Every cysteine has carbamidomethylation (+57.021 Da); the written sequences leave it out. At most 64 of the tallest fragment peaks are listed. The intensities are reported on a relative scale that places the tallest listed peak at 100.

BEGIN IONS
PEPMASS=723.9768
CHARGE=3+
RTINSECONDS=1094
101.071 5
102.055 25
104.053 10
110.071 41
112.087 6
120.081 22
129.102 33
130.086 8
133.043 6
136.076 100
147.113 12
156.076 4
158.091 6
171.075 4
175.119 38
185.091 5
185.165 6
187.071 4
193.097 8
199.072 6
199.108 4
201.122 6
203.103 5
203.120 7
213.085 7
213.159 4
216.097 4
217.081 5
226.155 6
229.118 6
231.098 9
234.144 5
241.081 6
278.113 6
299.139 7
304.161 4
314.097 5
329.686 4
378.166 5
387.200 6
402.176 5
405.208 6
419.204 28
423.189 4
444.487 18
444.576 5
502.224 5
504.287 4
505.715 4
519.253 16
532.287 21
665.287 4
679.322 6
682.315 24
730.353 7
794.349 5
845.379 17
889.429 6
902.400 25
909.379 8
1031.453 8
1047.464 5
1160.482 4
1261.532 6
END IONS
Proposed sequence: RFDLM[Oxidation]DDTEEGYYNTER [0.99]
Modifications: oxidation on M5
Formula: C91H132N24O36S
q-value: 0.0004
Neutral mass: 2168.909 Da
Order taken from the database: R1-D3
Annotation:
| m/z | ion |
|---|---|
| 136.076 | immonium Y |
| 175.119 | y1 |
| 419.204 | b3 |
| 102.055 | immonium E |
| 902.400 | y7 |
| 682.315 | y5 |
| 120.081 | immonium F |
| 532.287 | b4 |
| 845.379 | y6 |
| 519.253 | y4 |
| 104.053 | immonium M |
| 231.098 | internal TE |
| 909.379 | b7 |
| 730.353 | b6-CH4SO |
| 213.085 | internal TE-H2O |
| 278.113 | internal YN |
| 679.322 | b5 |
| 199.072 | internal DT-H2O |
| 405.208 | y3 |
| 201.122 | internal DL-CO |
| 387.200 | y3-H2O |
| 229.118 | internal DL |
| 158.091 | y1-NH3 |
| 112.087 | immonium R-NH3 |
| 1261.532 | y10 |
| 502.224 | y4-NH3 |
| 217.081 | internal DT |
| 203.103 | internal TE-CO |
| 794.349 | b6 |
| 402.176 | b3-NH3 |
| 665.287 | y5-NH3 |
| 304.161 | y2 |
| 1160.482 | y9 |
| 187.071 | internal EG |
| 216.097 | internal NT |
| 423.189 | y6++ |
| 505.715 | b8++ |

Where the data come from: Species listed for the study: Rattus norvegicus and Clonorchis sinensis. Recorded for this sample: time: adult stage. Digested with trypsin. Spectra from LTQ Orbitrap Elite.